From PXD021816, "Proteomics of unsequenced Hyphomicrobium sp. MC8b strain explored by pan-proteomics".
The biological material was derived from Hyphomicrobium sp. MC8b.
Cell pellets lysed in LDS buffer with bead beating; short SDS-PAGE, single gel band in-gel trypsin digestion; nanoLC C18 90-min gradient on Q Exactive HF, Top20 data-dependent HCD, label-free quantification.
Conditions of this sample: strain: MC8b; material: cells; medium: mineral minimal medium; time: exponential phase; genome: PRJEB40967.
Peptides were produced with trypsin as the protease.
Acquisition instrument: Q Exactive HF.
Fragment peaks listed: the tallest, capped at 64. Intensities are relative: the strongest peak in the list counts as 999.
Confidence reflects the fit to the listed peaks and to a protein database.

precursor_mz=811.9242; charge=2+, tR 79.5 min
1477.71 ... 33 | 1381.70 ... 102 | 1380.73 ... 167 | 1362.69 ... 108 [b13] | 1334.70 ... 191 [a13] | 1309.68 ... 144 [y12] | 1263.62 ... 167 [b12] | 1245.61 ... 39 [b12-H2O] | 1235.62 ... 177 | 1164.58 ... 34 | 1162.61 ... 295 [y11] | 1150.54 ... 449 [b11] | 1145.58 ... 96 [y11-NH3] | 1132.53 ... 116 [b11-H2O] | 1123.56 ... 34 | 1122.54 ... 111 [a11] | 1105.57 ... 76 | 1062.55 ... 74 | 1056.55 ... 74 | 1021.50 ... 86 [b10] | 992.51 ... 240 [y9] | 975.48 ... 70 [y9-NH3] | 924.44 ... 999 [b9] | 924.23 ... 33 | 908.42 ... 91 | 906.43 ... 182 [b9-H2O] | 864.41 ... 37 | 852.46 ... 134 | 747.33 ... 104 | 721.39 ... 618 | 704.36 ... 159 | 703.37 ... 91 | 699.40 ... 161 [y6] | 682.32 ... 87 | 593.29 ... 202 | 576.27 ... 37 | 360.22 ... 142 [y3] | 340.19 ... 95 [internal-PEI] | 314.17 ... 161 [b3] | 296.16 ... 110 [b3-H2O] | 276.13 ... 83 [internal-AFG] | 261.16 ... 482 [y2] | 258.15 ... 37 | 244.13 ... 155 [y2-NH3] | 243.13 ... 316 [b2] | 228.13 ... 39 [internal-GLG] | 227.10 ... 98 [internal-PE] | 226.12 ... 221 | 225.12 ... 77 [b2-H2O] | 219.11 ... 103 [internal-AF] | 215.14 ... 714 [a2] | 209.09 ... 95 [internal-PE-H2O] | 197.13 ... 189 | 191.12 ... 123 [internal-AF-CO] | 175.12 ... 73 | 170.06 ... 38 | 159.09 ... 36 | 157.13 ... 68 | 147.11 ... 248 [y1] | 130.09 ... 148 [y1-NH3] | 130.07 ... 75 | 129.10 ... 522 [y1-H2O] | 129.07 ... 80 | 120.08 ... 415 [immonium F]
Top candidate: ELAFGLGVDPEIVNK, carrying a sodium ion in place of a proton (+21.982 Da) at an undetermined site
Probability correct: 90%
Observed mass: 1621.834 Da